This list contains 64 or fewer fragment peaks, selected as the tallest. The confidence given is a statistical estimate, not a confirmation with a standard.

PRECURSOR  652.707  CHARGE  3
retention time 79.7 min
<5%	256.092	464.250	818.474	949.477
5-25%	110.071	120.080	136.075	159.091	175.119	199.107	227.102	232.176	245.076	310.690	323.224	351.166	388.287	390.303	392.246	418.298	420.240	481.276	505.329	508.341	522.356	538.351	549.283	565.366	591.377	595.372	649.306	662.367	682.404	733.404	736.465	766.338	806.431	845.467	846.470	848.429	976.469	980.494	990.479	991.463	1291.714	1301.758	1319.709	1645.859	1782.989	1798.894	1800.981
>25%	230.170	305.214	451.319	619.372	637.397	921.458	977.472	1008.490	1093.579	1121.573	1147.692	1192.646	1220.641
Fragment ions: 159.091 imm W, 305.214 whole tag, 310.690 y2-NH3^2, 451.319 y1, 637.397 y2, 736.465 y3, 806.431 b4, 921.458 b5, 980.494 a6, 990.479 b6-H2O, 991.463 b6-NH3, 1008.490 b6, 1093.579 a7, 1121.573 b7, 1192.646 a8, 1220.641 b8, 1291.714 a9, 1319.709 b9
Leading candidate: [TMTpro]-RTEDDSLVVWK[TMTpro]
P(correct): 99%
Also possible: nothing close
Calculated mass: 1955.0973 Da; Bond coverage: 7 of 10; Protein match: Serine/threonine-protein kinase Nek9 (Nek9, Q8K1R7); Precursor neutral mass: 1955.099 Da; Residues the ladder does not order: R1-D4
Probably co-isolated: [TMTpro]-DELADEIANSSGK[TMTpro], charge 3, m/z 653.02; its peaks: 508.341 y2, 549.283 b2, 595.372 y3, 662.367 b3, 682.404 y4, 733.404 b4, 848.429 b5, 977.472 b6

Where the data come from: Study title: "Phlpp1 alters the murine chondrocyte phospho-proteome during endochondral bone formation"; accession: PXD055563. Sample organism: Mus musculus. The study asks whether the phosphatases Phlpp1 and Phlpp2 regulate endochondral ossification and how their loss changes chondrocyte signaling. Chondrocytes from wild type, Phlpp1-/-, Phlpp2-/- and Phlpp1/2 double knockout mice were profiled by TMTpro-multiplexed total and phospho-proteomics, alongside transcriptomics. The enzyme used for digestion was trypsin. Analysis was carried out on Orbitrap Fusion Lumos.